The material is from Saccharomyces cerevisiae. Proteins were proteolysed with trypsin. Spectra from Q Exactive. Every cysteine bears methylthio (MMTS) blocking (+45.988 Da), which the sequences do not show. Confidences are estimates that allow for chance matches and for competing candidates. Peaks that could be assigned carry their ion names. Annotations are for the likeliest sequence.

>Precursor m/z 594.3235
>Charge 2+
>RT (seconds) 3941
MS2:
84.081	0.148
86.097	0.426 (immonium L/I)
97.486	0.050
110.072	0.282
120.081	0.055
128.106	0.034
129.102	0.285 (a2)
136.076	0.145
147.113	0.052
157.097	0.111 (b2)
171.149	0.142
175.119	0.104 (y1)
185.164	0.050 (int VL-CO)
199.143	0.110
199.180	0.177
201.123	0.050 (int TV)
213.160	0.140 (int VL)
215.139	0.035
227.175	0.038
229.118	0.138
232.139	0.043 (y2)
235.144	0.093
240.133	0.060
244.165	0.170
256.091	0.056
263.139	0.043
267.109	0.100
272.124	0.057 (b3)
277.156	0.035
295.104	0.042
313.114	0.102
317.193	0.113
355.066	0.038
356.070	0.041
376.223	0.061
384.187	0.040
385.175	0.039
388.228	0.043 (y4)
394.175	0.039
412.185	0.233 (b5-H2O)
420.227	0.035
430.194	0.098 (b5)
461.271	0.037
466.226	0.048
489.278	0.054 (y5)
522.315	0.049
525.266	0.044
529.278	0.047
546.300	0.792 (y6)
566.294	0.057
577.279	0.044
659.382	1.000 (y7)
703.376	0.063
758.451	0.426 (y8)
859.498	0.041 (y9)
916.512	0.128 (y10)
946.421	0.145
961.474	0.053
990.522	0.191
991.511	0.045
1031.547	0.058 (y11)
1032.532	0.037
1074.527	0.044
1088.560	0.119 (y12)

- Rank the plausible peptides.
  VGDGTVLGTGVGR
Assignment confidence: high
Next best: n/a

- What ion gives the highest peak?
  m/z 659.382 is labelled y7, which refers to the last 7 residues (LGTGVGR), charge 1+.

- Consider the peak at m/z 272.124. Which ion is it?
  The peak at m/z 272.124 comes from b3, that is, the first 3 residues (VGD), charge 1+.

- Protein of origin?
  Ribonuclease 3 (RNT1, Q02555), residues 406 to 418.